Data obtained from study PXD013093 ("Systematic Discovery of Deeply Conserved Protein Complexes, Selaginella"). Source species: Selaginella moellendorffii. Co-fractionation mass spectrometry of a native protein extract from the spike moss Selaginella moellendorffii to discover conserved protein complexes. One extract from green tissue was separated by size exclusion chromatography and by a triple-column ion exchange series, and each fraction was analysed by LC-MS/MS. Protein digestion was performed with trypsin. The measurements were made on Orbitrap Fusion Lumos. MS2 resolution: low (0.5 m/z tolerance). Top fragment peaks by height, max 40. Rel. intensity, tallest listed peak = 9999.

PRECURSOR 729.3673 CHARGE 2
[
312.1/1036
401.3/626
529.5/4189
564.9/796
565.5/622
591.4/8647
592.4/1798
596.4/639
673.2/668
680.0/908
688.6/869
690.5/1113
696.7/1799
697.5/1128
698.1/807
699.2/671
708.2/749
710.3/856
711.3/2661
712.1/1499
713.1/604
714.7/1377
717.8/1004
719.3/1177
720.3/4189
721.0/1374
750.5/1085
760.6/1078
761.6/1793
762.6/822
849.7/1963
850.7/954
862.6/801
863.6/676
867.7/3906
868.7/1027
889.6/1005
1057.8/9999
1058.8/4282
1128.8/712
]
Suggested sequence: EEAAPAQAVPYSPK, 0.90
Mass error: +0.2 ppm; Matched intensity: 66%; Backbone bonds with an ion: 6 of 13; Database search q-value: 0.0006
Interpreted peaks:
1057.8  y10
591.4  y5
1058.8  y10 isotope
529.5  y10^2+
720.3  parent-H2O^2+
867.7  b9
592.4  y5 isotope
761.6  y7
697.5  b7
690.5  y6
750.5  b8-H2O
868.7  b9 isotope
889.6  y8
762.6  y7 isotope
564.9  y11^2+
1128.8  y11
401.3  b4